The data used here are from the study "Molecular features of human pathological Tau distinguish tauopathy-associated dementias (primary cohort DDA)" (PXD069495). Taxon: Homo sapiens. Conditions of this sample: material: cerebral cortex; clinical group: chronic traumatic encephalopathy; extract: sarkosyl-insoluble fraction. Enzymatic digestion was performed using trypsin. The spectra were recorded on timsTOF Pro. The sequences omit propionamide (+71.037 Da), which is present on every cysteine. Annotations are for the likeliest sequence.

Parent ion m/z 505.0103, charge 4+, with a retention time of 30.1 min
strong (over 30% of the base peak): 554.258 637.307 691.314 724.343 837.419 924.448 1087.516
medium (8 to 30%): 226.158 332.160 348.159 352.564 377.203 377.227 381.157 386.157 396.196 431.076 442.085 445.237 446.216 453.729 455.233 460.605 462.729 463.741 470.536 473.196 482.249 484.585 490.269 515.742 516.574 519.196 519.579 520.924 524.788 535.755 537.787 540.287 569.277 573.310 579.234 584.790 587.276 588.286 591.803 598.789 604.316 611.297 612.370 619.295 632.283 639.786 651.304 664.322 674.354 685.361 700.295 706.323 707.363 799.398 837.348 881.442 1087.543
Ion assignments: 724.34 [y6], 924.45 [y8], 1087.52 [y9], 637.31 [y5], 837.42 [y7], 799.40 [b7-18], 591.80 [y10-18^2+], 706.32 [y6-18], 619.30 [y5-18], 604.32 [b5], 587.28 [b5-17], 685.36 [b6-18], 707.36 [y12^2+], 462.73 [y8^2+], 674.35 [int. PSYVNL], 453.73 [y8-18^2+], 535.76 [y9-17^2+], 490.27 [int. YVNL]
Top hit: QKPSYVNLYSISHEHSK
Confidence in the match: 0.90
Monoisotopic mass: 2016.0065 Da | Precursor mass error: +2.8 ppm | Intensity explained: 44% | Cleavages seen: 6 of 16 | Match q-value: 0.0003 | Protein: Protein ZNF365 (ZNF365, Q70YC5) | Residues: 94-110